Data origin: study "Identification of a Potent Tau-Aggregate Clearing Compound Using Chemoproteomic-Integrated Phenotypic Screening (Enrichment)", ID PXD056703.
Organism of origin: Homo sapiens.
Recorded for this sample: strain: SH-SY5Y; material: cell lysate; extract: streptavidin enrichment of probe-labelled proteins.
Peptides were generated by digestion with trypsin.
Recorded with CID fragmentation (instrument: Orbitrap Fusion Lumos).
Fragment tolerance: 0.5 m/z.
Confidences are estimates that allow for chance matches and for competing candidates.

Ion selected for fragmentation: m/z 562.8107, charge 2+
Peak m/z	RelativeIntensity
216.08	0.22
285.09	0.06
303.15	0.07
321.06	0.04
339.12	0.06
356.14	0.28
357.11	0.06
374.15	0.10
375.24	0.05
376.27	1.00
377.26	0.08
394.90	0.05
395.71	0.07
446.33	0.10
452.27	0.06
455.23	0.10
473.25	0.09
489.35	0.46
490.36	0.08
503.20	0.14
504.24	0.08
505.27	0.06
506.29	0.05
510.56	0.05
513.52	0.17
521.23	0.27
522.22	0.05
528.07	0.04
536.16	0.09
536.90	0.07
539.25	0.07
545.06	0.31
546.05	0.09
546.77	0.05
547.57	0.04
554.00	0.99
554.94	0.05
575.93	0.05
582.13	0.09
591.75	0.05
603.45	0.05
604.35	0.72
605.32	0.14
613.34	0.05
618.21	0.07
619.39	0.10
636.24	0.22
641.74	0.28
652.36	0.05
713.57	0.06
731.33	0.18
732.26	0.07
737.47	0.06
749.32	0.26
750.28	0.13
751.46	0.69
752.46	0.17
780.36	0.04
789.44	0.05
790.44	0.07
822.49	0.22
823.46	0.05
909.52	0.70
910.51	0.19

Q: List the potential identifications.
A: SQSAFDLK(tmt) 0.99

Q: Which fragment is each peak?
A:
216.08  b2+
285.09  b3-H2O+
303.15  b3+
356.14  b4-H2O+
374.15  b4+
376.27  y1+
377.26  y1+ isotope
446.33  y6-H2O++
455.23  y6++
489.35  y2+
490.36  y2+ isotope
503.20  b5-H2O+
521.23  b5+
522.22  b5+ isotope
554.00  parent-H2O++
604.35  y3+
605.32  y3+ isotope
618.21  b6-H2O+
636.24  b6+
731.33  b7-H2O+
749.32  b7+
750.28  b7+ isotope
751.46  y4+
752.46  y4+ isotope
822.49  y5+
823.46  y5+ isotope
909.52  y6+
910.51  y6+ isotope

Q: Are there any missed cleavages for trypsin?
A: Missed sites: 0.